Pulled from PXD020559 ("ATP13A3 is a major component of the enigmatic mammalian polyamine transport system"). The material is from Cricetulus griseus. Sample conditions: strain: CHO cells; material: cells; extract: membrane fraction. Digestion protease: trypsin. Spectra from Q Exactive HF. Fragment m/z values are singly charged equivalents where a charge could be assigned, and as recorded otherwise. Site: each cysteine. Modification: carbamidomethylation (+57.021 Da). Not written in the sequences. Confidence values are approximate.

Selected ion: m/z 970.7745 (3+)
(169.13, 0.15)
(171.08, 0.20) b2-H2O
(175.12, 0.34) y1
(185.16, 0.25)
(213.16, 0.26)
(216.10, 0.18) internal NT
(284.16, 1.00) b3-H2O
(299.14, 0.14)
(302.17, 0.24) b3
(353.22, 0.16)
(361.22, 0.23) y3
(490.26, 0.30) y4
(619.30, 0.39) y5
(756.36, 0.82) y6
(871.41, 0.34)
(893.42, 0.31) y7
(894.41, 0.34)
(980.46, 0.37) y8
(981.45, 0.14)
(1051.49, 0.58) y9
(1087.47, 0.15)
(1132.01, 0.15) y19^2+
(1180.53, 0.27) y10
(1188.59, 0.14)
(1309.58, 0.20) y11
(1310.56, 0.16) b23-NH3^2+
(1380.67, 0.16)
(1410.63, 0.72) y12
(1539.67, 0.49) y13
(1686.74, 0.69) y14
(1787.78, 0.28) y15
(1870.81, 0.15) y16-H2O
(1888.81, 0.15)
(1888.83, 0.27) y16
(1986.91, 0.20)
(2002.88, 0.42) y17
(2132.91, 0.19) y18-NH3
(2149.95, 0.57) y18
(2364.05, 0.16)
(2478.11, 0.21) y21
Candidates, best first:
1. STLMNTLFNTTFETEEASHHEESVR	0.99
Chemical formula: C123H188N34O46S
Bond coverage: 20 of 24
Residues whose order the peaks leave open: S1-L3, N5-T6, S23-V24